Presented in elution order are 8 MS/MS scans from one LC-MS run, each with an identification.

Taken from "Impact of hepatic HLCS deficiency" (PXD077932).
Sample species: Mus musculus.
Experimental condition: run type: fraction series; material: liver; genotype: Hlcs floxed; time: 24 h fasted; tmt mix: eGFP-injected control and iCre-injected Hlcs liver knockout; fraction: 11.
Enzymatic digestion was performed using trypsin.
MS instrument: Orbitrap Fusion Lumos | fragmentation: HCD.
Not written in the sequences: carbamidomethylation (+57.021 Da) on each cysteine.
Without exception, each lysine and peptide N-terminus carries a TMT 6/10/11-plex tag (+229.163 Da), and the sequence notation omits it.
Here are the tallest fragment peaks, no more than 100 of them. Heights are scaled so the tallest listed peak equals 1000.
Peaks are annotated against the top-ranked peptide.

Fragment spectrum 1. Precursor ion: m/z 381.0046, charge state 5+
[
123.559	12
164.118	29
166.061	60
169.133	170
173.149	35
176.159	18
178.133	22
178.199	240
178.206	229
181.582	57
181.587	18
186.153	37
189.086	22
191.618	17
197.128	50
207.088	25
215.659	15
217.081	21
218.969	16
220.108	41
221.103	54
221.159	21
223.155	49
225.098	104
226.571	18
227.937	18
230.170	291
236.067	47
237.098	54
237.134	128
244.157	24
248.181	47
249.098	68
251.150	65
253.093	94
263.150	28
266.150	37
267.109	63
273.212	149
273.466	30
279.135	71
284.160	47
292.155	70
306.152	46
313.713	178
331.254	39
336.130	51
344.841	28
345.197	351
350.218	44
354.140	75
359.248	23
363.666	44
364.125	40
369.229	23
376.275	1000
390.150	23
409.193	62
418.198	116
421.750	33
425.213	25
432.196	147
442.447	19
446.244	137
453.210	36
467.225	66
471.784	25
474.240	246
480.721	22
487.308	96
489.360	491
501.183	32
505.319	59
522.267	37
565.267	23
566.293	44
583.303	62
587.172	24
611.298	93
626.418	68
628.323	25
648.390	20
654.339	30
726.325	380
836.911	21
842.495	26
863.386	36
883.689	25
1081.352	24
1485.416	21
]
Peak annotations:
169.133  int. PV-CO
189.086  int. SE-CO
197.128  int. PV
217.081  int. SE
223.155  int. HL-CO
225.098  int. HD-CO
230.170  whole tag
249.098  int. EH-H2O
251.150  int. HL
253.093  int. HD
266.150  int. PVS-H2O
267.109  int. EH
284.160  int. PVS
306.152  b3^2+
313.713  y3^2+
336.130  int. SEH-H2O
345.197  b1
354.140  int. SEH
359.248  y1-NH3
363.666  b4^2+
369.229  y4-H2O^2+
376.275  y1
390.150  int. HDH
421.750  y5^2+
432.196  b5^2+
446.244  a2
453.210  int. VSEH
467.225  int. SEHL
474.240  b2
480.721  b6^2+
489.360  y2
583.303  a3
611.298  b3
626.418  y3
726.325  b4
842.495  y5
863.386  b5
Likeliest peptide: DEHDHPVSEHLK
Match probability: 99%
PTMs: only the fixed ones | Cleavages seen: 10 of 11 | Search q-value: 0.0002 | Order taken from the database: S8-E9

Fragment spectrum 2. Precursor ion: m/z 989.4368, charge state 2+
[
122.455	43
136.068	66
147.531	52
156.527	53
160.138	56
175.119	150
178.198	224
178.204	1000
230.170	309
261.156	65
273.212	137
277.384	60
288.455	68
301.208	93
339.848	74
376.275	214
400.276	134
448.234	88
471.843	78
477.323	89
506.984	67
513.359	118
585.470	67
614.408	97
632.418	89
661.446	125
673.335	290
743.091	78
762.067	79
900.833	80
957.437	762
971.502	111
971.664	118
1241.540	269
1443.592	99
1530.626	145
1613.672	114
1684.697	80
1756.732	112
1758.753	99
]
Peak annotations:
175.119  y1
230.170  whole tag
273.212  a1
301.208  b1
448.234  b2
673.335  b5-CH4SO
957.437  p-CH4SO^2+
1241.540  y10
1443.592  y12
1530.626  b12
1613.672  y14-CH4SO
Likeliest peptide: AM[Oxidation]SSDFCAQGTEICR
Match probability: 90%
PTMs: oxidation on M2 | Cleavages seen: 6 of 14 | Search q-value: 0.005 | Order taken from the database: S4-D5, F6-E12, I13-C14

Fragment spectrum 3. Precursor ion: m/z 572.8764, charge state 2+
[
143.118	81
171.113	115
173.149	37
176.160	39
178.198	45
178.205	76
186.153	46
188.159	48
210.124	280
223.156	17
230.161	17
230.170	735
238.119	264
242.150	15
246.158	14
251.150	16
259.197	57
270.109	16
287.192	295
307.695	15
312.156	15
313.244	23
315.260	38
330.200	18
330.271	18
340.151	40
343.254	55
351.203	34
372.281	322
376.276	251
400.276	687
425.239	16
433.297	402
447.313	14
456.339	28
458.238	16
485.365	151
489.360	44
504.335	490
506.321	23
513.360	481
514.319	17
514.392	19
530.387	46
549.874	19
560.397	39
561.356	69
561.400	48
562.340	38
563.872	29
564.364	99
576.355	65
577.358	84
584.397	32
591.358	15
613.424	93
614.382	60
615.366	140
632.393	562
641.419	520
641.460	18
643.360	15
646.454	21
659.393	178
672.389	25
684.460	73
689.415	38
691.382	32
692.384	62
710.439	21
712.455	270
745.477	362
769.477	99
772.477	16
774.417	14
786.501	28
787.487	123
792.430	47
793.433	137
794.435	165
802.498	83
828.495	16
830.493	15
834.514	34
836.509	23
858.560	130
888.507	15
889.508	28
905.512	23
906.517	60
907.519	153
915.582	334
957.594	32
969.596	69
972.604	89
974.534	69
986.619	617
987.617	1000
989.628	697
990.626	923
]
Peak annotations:
230.170  whole tag
259.197  a1
287.192  b1
372.281  a2
376.276  y1
400.276  b2
433.297  y2
485.365  a3
504.335  y3
513.360  b3
563.872  p-H2O^2+
564.364  p-NH3^2+
613.424  a4
614.382  y4-H2O
615.366  y4-NH3
632.393  y4
641.419  b4
684.460  a5
712.455  b5
745.477  y5
769.477  b6
858.560  y6
Likeliest peptide: GLIQAGK
Match probability: 99%
PTMs: only the fixed ones | Cleavages seen: 6 of 6 | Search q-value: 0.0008 | Order taken from the database: none

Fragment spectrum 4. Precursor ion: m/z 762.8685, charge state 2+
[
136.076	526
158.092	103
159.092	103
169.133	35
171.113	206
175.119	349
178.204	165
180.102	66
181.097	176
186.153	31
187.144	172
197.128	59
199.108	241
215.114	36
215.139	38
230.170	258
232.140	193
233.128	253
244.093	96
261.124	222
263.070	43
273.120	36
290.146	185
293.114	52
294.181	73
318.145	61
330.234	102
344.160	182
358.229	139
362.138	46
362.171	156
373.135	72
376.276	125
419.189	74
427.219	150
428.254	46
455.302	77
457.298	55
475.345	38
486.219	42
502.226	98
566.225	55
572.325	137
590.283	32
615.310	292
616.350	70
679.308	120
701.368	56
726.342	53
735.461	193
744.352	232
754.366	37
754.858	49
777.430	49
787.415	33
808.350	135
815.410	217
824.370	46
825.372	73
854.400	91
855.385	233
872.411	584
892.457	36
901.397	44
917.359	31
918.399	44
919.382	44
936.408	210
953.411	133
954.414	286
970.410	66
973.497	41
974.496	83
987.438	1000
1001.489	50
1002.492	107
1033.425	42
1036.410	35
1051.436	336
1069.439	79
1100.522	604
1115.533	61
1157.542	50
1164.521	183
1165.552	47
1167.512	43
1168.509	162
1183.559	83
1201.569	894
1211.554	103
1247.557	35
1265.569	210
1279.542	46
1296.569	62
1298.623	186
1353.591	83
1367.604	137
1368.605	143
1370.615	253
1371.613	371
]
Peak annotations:
136.076  Y immonium
158.092  y1-NH3
159.092  W immonium
175.119  y1
215.114  y2-NH3
230.170  whole tag
232.140  y2
330.234  a1
344.160  y3-NH3
358.229  b1
457.298  b2
572.325  b3
701.368  b4
787.415  a5
815.410  b5
824.370  y6
953.411  y7
973.497  a6
1001.489  b6
1167.512  y9
Likeliest peptide: QVDENWYEGR
Match probability: 99%
PTMs: only the fixed ones | Cleavages seen: 8 of 9 | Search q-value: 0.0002 | Order taken from the database: Y7-E8

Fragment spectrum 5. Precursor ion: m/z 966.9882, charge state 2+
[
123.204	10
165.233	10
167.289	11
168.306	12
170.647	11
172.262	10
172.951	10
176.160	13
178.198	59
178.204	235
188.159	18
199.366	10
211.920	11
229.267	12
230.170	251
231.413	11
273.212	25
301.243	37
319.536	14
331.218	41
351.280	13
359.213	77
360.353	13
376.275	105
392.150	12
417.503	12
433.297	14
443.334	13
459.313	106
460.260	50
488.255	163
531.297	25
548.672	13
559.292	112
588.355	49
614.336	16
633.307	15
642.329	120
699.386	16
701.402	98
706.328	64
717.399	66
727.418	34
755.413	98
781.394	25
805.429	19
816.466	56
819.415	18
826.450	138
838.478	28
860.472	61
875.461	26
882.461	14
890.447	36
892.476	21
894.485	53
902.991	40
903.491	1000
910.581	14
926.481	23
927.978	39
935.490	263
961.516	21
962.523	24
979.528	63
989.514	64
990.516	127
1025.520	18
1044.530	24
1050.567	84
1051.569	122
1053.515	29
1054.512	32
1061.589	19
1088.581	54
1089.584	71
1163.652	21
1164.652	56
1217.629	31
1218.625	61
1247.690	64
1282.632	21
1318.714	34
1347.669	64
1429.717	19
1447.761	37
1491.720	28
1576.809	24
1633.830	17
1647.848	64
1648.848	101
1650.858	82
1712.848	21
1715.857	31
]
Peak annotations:
230.170  whole tag
331.218  a1
359.213  b1
376.275  y1
459.313  y2-CH4SO
460.260  a2
488.255  b2
531.297  a3
559.292  b3
588.355  y3-CH4SO
642.329  b4-CH4SO
706.328  b4
717.399  y4-CH4SO
755.413  b5-CH4SO
781.394  y4
816.466  y5-CH4SO
819.415  b5
826.450  b6-CH4SO
890.447  b6
979.528  y6-CH4SO
989.514  b7-CH4SO
1025.520  y6-H2O
1050.567  y7-CH4SO
1053.515  b7
1054.512  b7 iso1
1088.581  b8-CH4SO
1089.584  b8-CH4SO iso1
1163.652  y8-CH4SO
1217.629  b9-CH4SO
Likeliest peptide: EEAM[Oxidation]IAYVEEM[Oxidation]K
Match probability: 90%
PTMs: oxidation on M4 and oxidation on M11 | Cleavages seen: 9 of 11 | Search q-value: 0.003 | Order taken from the database: E9-M11

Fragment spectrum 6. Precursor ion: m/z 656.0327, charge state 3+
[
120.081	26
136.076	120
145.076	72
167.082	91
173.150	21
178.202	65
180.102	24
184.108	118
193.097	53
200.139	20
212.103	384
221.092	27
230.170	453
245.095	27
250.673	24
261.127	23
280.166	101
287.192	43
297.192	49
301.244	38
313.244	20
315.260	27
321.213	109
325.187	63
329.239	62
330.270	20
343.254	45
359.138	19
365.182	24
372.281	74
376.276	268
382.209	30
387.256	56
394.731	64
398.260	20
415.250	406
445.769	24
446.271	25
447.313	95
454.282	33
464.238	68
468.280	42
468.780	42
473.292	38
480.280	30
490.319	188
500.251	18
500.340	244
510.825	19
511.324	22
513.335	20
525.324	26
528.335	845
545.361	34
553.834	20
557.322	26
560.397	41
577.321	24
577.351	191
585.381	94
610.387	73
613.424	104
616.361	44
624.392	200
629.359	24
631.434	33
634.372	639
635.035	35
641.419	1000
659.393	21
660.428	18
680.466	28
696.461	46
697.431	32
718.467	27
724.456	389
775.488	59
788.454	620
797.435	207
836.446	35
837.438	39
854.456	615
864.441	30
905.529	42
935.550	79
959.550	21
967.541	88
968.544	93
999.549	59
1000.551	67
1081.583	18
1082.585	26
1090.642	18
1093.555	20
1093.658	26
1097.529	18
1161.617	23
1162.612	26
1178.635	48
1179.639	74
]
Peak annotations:
136.076  Y immonium
184.108  int. PN-CO
193.097  int. GY-CO
212.103  int. PN
221.092  int. GY
230.170  whole tag
245.095  int. M[Oxidation]P
261.127  int. LM[Oxidation]
287.192  b1
325.187  int. PNI
359.138  int. M[Oxidation]PN
376.276  y1
382.209  int. PNIG
387.256  a2
415.250  b2
473.292  y2-NH3
490.319  y2
500.340  a3
528.335  b3
577.351  y3
613.424  a4
616.361  y4-H2O
624.392  b4-NH3
634.372  y4
641.419  b4
724.456  b5-CH4SO
788.454  b5
797.435  y5
836.446  y6-H2O
837.438  y6-NH3
854.456  y6
935.550  b7-CH4SO
967.541  y7
968.544  y7 iso1
999.549  b7
1000.551  b7 iso1
1081.583  y8
1161.617  y9-NH3
1162.612  y9-NH3 iso1
1178.635  y9
Likeliest peptide: GQILM[Oxidation]PNIGYGSNK
Match probability: 99%
PTMs: oxidation on M5 | Cleavages seen: 13 of 13 | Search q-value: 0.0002 | Order taken from the database: none

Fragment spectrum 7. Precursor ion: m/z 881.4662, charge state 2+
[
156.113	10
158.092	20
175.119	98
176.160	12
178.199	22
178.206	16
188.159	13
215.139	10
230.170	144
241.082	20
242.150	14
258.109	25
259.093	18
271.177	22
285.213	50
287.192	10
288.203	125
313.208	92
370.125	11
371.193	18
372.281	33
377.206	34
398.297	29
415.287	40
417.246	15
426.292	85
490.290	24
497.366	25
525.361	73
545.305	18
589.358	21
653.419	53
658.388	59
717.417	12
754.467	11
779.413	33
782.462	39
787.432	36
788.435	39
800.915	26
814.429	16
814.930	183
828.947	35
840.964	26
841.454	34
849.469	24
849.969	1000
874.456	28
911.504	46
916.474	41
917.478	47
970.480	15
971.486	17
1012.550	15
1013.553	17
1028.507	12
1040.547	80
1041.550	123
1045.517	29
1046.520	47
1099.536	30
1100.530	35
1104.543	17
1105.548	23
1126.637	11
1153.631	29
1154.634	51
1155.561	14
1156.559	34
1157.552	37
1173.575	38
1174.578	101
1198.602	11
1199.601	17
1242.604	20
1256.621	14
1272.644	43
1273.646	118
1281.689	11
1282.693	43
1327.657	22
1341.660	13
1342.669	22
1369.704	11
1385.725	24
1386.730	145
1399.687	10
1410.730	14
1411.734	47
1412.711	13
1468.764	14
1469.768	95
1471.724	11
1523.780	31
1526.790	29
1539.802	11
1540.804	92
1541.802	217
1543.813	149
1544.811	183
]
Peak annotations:
158.092  y1-NH3
175.119  y1
230.170  whole tag
271.177  y2-NH3
288.203  y2
377.206  b1
417.246  y3
426.292  b2-CH4SO
490.290  b2
525.361  b3-CH4SO
545.305  y4
589.358  b3
653.419  b4-CH4SO
658.388  y5
717.417  b4
782.462  b5-CH4SO
787.432  y6
849.469  p-CH4SO^2+
911.504  b6-CH4SO
916.474  y7
917.478  y7 iso1
1040.547  b7-CH4SO
1045.517  y8
1104.543  b7
1105.548  b7 iso1
1153.631  b8-CH4SO
1155.561  y9-H2O
1156.559  y9-NH3
1157.552  y9-NH3 iso1
1173.575  y9
1272.644  y10
1281.689  b9-CH4SO
1385.725  y11
1410.730  b10-CH4SO
Likeliest peptide: M[Oxidation]LVQEEELQEIR
Match probability: 99%
PTMs: oxidation on M1 | Cleavages seen: 11 of 11 | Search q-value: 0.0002 | Order taken from the database: none

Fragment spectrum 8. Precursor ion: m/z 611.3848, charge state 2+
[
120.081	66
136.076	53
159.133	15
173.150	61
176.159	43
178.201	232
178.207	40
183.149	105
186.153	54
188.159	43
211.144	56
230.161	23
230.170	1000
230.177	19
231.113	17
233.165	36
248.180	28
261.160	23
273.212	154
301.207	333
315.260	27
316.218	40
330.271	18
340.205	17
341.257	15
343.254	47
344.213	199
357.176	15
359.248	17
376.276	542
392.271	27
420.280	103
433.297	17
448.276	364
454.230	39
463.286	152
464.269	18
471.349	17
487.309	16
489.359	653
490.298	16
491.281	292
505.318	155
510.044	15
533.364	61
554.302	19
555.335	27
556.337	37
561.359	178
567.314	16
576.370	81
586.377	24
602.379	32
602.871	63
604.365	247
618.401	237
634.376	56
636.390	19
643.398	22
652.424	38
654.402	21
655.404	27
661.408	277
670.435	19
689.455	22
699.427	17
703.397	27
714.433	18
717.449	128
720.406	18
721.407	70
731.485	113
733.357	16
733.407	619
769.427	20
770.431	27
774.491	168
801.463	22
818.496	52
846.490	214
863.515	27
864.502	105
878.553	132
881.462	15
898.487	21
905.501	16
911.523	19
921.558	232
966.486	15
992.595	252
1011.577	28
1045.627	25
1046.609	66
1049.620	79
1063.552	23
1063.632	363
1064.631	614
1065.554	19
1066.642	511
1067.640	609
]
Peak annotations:
120.081  F immonium
230.170  whole tag
273.212  a1
301.207  b1
359.248  y1-NH3
376.276  y1
420.280  a2
448.276  b2
471.349  y2-H2O
489.359  y2
533.364  a3
561.359  b3
586.377  y3-H2O
602.379  p-H2O^2+
602.871  p-NH3^2+
643.398  y4-H2O
661.408  y4
733.407  b5
774.491  y5
818.496  a6
846.490  b6
921.558  y6
Likeliest peptide: AFIGDIK
Match probability: 85%
PTMs: only the fixed ones | Cleavages seen: 5 of 6 | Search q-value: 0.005 | Order taken from the database: G4-D5